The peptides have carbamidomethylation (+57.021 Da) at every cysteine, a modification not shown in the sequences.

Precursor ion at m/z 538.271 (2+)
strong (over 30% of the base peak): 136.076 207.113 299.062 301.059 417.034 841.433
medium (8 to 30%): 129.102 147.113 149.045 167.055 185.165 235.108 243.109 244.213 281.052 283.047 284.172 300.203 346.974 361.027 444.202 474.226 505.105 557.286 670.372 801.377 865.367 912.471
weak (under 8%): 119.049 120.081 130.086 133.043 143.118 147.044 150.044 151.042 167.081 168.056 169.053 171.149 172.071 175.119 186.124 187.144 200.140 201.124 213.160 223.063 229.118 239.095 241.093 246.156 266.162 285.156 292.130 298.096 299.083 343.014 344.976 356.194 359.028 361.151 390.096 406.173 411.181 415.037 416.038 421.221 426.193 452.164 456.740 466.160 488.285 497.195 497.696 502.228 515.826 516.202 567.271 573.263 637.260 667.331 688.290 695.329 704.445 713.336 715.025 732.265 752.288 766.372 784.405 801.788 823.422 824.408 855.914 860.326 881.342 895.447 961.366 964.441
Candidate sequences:
1. YAGNIICHK [almost certain, 99%]
Mods: only the fixed ones
Theoretical neutral mass: 1074.5280 Da
Intensity explained: 43%
Backbone bonds with an ion: 8 of 8
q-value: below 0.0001
Protein's organism: Entamoeba histolytica
Measured neutral mass: 1074.527 Da
Order taken from the database: none
Peak labels: 129.102: y1-H2O, 130.086: y1-NH3, 133.043: immonium C(cam), 136.076: immonium Y, 147.113: y1, 207.113: a2, 235.108: b2, 243.109: internal AGN, 266.162: y2-H2O, 284.172: y2, 285.156: internal GNI, 292.130: b3, 356.194: internal AGNI, 406.173: b4, 411.181: internal ICH, 421.221: y7(2+), 426.193: y3-H2O, 444.202: y3, 456.740: y8(2+), 502.228: b5-NH3, 557.286: y4, 670.372: y5, 824.408: y7-NH3, 841.433: y7, 895.447: y8-NH3, 912.471: y8
Likely also present: IVIDM[+15.9949]NNDK, 2+, precursor 539.27. Ions: 213.160: b2, 637.260: y5, 752.288: y6, 865.367: y7, 964.441: y8

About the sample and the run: Sample source (organism): Entamoeba histolytica HM-1:IMSS. Sample conditions: strain: HM-1:IMSS; material: trophozoites; genotype: HA-EhRacM overexpression; treatment: DSP crosslinking; medium: BIS medium; extract: anti-HA co-immunoprecipitation eluate. The proteins had been digested by trypsin. The measurements were made on Orbitrap Fusion Lumos.